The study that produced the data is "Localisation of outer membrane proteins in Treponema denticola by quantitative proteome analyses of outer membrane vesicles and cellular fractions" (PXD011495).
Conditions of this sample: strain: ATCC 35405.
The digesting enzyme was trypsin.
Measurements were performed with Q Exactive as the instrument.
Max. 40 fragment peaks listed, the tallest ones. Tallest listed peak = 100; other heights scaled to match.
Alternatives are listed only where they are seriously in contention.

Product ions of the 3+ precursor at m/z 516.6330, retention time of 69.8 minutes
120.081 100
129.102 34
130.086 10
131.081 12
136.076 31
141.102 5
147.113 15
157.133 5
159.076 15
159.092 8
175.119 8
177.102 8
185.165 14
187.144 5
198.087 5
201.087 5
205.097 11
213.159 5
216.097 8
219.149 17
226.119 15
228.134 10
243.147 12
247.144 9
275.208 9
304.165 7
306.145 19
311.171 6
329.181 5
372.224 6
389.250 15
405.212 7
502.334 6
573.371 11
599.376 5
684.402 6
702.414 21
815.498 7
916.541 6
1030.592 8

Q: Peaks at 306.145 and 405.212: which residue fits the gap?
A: Measured gap 99.067 versus residue mass 99.068: a match to valine (V).

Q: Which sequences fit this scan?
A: TGFVINTLEAINKK - high, 99%

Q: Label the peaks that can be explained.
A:
120.081 immonium F
129.102 y1-H2O
130.086 y1-NH3
131.081 a2
147.113 y1
159.076 b2
177.102 internal GF-CO
185.165 internal VI-CO
198.087 internal NT-H2O
201.087 internal EA
205.097 internal GF
213.159 internal VI
216.097 internal NT
219.149 internal FV-CO
228.134 internal IN
243.147 internal NK
247.144 internal FV
275.208 y2
304.165 internal GFV
306.145 b3
311.171 internal INT-H2O
329.181 internal INT
372.224 y3-NH3
389.250 y3
405.212 b4
502.334 y4
573.371 y5
684.402 y6-H2O
702.414 y6
815.498 y7
916.541 y8
1030.592 y9

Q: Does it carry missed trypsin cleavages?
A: 1 missed, following K13.

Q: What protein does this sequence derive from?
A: OmpA family protein (TDE_2028, Q73L37), residues 234 to 247.

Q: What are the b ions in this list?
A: b2, b3 and b4.

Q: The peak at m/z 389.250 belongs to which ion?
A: The ion at m/z 389.250 is y3, corresponding to the last 3 residues (NKK), charge 1+.